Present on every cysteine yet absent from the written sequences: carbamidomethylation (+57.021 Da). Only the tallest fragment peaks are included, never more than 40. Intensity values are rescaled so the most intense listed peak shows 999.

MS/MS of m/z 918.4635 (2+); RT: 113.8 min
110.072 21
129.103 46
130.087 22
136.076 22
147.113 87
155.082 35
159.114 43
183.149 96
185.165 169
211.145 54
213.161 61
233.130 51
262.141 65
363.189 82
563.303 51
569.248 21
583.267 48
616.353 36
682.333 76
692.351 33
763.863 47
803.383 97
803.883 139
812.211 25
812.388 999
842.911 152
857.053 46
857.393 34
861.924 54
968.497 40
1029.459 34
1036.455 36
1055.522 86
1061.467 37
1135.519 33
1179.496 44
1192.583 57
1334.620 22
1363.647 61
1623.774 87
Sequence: LVPYGNHSYLESLTDK
Confidence in the match: firm, 99%
Also possible: none
Chemical formula: C83H126N20O27 | Mass error: +1.3 ppm | Explained intensity: 75% | Bond coverage: 12 of 15 | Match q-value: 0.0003 | Precursor neutral mass: 1834.912 Da
Fragment ions: 812.388 [y14++], 185.165 [a2], 803.883 [y14-NH3++], 803.383 [y14-H2O++], 1623.774 [y14], 147.113 [y1], 1055.522 [y9], 363.189 [y3], 682.333 [y12++], 262.141 [y2], 213.161 [b2], 1363.647 [y12], 1192.583 [y10], 861.924 [y15++], 563.303 [y5], 763.863 [y13++], 129.103 [y1-H2O], 968.497 [y8], 692.351 [y6], 136.076 [imm. Y], 130.087 [y1-NH3], 110.072 [imm. H], 569.248 [internal PYGNH]

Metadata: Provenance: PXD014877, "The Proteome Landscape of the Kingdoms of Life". Experimental condition: organism: Gallus gallus; fraction: high-pH fraction 7. For digestion, trypsin was used. MS/MS on Q Exactive, fragmentation by HCD.